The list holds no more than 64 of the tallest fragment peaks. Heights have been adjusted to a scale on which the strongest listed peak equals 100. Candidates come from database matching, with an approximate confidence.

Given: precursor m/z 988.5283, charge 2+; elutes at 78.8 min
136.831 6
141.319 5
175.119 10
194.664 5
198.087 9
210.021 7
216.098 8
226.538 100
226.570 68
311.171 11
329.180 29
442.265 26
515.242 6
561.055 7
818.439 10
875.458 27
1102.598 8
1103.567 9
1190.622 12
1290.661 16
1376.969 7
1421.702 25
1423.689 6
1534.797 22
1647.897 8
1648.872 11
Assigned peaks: 175.12 y1, 198.09 b2-H2O, 216.10 b2, 311.17 b3-H2O, 329.18 b3, 442.27 b4, 818.44 y8, 875.46 y9, 1102.60 y11, 1290.66 y13, 1421.70 y14, 1534.80 y15, 1647.90 y16
Top candidate: NTIIIMTSNIGGSDIVATR
Match confidence: almost certain
Elemental formula: C83H146N24O29S
Theoretical neutral mass: 1975.0408 Da
Error: +0.6 ppm
Matched intensity: 45%
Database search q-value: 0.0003
Order taken from the database: N1-T2, T7-S8, N9-I10, G12-T18

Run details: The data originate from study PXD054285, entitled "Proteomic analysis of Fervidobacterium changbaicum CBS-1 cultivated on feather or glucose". Sampled organism(s): Fervidobacterium changbaicum. Protease used: trypsin. The measurements were made on Orbitrap Exploris 480.